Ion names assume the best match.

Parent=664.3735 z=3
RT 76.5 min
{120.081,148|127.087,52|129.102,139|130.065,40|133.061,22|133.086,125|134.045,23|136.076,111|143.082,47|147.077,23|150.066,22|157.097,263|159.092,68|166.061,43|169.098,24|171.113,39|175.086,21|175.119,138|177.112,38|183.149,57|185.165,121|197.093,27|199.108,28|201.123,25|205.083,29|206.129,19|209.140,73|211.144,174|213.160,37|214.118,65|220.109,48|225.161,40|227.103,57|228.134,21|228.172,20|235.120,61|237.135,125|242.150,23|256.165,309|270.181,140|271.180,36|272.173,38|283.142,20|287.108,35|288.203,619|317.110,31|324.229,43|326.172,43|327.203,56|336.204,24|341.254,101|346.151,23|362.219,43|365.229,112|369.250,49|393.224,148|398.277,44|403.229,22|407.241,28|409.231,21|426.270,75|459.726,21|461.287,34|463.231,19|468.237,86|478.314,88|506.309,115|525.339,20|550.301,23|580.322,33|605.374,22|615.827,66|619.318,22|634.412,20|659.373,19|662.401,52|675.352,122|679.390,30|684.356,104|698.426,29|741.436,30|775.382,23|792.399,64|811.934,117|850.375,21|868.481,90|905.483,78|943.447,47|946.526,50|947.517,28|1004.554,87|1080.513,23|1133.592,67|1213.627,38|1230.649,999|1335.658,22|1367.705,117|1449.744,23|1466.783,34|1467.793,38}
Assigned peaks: 175.119 [y1 +R], 288.203 [y2 +L], 403.229 [y3 +D], 550.301 [y4 +F], 792.399 [y6 +QN], 905.483 [y7 +L], 1004.554 [y8 +V], 1133.592 [y9 +E], 1230.649 [y10 +P], 615.827 [y10++], 1367.705 [y11 +H], 684.356 [y11++], 1466.783 [y12 +V], 811.934 [y14++ +GV], 868.481 [y15++ +L], 946.526 [y17++ +GV], 157.097 [b2 +VG], 256.165 [b3 +V], 369.250 [b4 +L], 426.270 [b5 +G], 525.339 [b6 +V], 271.180 [y2-NH3], 1213.627 [y10-NH3], 675.352 [y11-H2O++], 1449.744 [y12-NH3], 129.102 [a2], 228.172 [a3], 341.254 [a4], 398.277 [a5], 171.113 [LG internal], 185.165 [VL-CO internal], 199.108 [PE-CO internal], 209.140 [VH-CO internal], 213.160 [VL internal], 227.103 [PE internal], 235.120 [HP internal], 237.135 [VH internal], 242.150 [LQ internal], 270.181 [GVL internal], 326.172 [PEV internal], 327.203 [GVLG internal], 336.204 [VVH internal], 393.224 [GVVH internal], 463.231 [VHPE internal], 120.081 [imm. F], 1467.793 [y12 isotope]
Proposed sequence: VGVLGVVHPEVLQNFDLR (firm)
PTMs: none
Intensity explained: 69%
Bond coverage: 16 of 17
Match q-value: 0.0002
Protein match: phenylalanine--tRNA ligase (PTSG_03638, F2U661)
Stretches of unproven order: Q13-N14

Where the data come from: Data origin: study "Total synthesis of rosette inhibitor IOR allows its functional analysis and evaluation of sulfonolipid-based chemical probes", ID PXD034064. The study examines the function and protein binding partners of the bacterial sulfonolipid IOR-1A, an inhibitor of rosette formation in the choanoflagellate Salpingoeca rosetta. Synthetic photoaffinity IOR probes were applied to live cells or lysates of S. rosetta and of the bacteria Algoriphagus machipongonensis and Echinicola pacifica. After UV crosslinking, probe-bound proteins were enriched and identified by chemical proteomics. Proteins were proteolysed with trypsin.